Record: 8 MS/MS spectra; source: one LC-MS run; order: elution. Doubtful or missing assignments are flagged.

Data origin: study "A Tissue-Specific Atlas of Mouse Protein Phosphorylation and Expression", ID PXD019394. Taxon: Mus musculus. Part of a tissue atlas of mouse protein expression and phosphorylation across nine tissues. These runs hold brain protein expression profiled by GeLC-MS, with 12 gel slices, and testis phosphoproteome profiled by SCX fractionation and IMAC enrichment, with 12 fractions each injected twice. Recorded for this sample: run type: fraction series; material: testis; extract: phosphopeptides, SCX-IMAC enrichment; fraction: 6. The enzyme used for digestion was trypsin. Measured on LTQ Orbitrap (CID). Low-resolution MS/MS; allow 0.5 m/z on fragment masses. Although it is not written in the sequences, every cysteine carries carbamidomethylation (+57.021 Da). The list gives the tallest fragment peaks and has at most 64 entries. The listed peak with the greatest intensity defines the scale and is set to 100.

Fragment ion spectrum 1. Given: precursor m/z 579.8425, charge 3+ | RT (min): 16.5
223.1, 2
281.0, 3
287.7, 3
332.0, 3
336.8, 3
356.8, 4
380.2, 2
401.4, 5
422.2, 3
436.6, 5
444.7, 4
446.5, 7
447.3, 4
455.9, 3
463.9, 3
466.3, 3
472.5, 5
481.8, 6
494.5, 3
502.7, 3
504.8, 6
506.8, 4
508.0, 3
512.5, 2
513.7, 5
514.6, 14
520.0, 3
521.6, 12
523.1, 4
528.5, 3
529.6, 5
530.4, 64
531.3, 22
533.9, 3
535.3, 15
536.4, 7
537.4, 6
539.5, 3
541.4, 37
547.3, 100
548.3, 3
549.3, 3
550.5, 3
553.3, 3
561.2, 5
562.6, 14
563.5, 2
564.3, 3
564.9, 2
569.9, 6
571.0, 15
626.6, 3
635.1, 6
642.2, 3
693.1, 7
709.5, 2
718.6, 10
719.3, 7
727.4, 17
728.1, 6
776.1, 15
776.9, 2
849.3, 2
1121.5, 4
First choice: unidentified
Neutral mass: 1736.506 Da

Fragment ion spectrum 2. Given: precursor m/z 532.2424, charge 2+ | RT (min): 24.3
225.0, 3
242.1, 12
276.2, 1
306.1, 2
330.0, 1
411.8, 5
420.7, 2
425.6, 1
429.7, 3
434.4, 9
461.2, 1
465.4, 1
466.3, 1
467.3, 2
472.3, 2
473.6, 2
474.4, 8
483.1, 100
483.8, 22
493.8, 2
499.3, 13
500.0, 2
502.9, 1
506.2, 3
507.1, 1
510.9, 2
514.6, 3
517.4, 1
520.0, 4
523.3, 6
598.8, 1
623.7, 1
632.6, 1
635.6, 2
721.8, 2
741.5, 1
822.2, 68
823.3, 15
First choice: unassigned
Neutral mass: 1062.470 Da

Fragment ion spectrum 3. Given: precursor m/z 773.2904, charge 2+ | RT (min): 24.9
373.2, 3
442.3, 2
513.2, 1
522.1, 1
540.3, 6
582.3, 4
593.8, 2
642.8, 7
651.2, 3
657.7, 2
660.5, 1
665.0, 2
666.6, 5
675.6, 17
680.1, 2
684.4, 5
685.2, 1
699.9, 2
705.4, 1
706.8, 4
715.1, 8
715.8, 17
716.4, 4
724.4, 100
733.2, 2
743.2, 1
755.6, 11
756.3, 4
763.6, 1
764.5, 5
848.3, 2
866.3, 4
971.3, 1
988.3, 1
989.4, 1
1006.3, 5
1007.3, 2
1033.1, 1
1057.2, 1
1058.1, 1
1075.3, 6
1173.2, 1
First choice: FNGGHS[Phospho]PTQS[Phospho]PEK (prob. 0.98)
Precursor mass error: -2.3 ppm; Explained intensity: 55%; From protein: CD2-associated protein (Cd2ap, Q9JLQ0); Protein's organism: Mus musculus; Neutral mass: 1544.566 Da
Fragment matches:
724.4	prec-98(2+)
642.8	y11(2+)
540.3	y4
1075.3	b10-98
1006.3	b9
866.3	y7
582.3	b6-98
373.2	y3
593.8	y11-98(2+)
1007.3	b9 iso1

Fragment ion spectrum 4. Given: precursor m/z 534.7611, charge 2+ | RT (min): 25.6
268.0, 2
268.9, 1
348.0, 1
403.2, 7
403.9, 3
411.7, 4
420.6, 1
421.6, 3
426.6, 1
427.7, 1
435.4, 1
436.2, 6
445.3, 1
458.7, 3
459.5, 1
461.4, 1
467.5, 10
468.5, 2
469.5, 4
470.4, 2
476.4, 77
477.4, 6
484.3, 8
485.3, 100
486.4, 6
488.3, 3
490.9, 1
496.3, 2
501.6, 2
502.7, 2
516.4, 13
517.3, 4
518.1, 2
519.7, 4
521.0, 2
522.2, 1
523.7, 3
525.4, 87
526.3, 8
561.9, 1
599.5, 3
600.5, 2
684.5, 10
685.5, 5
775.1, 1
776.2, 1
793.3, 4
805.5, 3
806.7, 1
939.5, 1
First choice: none found
Neutral mass: 1067.508 Da

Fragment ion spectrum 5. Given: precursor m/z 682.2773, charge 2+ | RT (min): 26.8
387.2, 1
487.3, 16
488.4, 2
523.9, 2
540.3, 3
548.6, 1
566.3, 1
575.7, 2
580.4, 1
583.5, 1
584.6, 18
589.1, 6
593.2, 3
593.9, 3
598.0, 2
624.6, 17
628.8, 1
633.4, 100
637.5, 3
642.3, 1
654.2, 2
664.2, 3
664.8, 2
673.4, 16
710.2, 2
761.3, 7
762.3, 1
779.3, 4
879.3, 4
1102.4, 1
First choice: VSMS[Phospho]PKS[Phospho]PQSR (prob. 0.98)
Precursor mass error: -0.3 ppm; Explained intensity: 69%; From protein: Structural maintenance of chromosomes protein 1B (Smc1b, Q920F6); Protein's organism: Mus musculus; Neutral mass: 1362.540 Da
Fragment matches:
633.4	prec-98(2+)
487.3	y4
673.4	prec-18(2+)
589.1	y9(2+)
879.3	y7
779.3	b7-98
540.3	y9-98(2+)
488.4	y4 iso1
523.9	y8(2+)
710.2	b6
387.2	b4-98
1102.4	b9

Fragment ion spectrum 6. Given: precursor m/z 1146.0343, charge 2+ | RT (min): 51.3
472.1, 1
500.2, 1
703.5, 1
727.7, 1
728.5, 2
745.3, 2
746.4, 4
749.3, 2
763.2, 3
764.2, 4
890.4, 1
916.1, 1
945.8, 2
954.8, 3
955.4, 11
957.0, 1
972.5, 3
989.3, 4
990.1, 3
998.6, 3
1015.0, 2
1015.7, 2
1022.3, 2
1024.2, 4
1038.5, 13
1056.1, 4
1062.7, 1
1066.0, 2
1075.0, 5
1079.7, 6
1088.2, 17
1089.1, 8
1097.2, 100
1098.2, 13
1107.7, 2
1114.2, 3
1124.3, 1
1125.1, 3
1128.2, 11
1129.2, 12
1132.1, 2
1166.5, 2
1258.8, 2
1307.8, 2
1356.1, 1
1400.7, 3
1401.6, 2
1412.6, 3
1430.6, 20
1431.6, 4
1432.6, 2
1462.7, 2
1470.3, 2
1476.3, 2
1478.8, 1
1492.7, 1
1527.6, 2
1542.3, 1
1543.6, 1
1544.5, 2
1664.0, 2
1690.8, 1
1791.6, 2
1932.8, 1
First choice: TNS[Phospho]MSFLPVVKEEAEESSVK (prob. 0.30); alternatively TNSMS[Phospho]FLPVVKEEAEESSVK (prob. 0.20); alternatively TNSMSFLPVVKEEAEESS[Phospho]VK (prob. 0.15); alternatively T[Phospho]NSMSFLPVVKEEAEESSVK (prob. 0.10)
Neutral mass: 2290.054 Da
Fragment matches (first sequence):
1097.2	prec-98(2+)
1430.6	y13
1038.5	y18(2+)
955.4	y17(2+)
1431.6	y13 iso1
1024.2	b19-98(2+)
1412.6	y13-18

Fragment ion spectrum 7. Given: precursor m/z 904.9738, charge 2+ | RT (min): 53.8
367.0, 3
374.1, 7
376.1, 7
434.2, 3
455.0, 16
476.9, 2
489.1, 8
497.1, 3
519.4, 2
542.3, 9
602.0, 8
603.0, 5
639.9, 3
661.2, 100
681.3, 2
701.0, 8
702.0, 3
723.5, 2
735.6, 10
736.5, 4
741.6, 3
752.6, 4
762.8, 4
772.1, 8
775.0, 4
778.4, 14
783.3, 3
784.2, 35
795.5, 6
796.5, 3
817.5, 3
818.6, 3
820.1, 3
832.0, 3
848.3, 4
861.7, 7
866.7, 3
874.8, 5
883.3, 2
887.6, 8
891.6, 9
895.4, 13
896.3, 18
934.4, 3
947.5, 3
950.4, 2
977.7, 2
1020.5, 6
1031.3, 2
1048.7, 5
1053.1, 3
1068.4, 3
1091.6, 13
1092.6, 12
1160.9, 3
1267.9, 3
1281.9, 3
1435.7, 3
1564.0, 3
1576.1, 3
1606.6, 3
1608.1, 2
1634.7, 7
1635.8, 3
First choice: [Acetyl]-AEMDLVAELPRPAGAAR (prob. 0.99)
Precursor mass error: +4.4 ppm; Explained intensity: 56%; From protein: Phosphopantothenate--cysteine ligase (Ppcs, Q8VDG5); Protein's organism: Mus musculus; Neutral mass: 1807.933 Da
Fragment matches:
661.2	y13(2+)
784.2	y15(2+)
455.0	y9(2+)
778.4	y8-17
1091.6	y11-17
542.3	y6
602.0	b5
489.1	b4
701.0	b6
772.1	b7
1634.7	b16
1020.5	y10-17
795.5	y8
848.3	y16(2+)
1635.8	b16 iso1
796.5	y8 iso1
702.0	b6 iso1
681.3	y7-17
883.3	b8-18

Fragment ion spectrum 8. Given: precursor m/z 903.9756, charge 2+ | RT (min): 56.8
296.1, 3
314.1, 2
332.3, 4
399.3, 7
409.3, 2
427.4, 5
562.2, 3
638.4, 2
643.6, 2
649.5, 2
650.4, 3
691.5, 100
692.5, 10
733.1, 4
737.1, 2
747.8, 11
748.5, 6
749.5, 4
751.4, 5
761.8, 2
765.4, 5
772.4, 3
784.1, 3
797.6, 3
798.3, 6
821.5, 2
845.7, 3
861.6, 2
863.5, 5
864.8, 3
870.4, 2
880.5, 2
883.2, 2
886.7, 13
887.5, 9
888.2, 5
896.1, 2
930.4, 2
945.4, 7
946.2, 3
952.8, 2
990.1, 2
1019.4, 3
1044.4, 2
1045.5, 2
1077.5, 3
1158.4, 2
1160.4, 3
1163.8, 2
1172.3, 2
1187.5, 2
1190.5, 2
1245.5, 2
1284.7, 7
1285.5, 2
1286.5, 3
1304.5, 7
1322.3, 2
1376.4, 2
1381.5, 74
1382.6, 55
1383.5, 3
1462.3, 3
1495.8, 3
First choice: no peptide assigned
Neutral mass: 1805.937 Da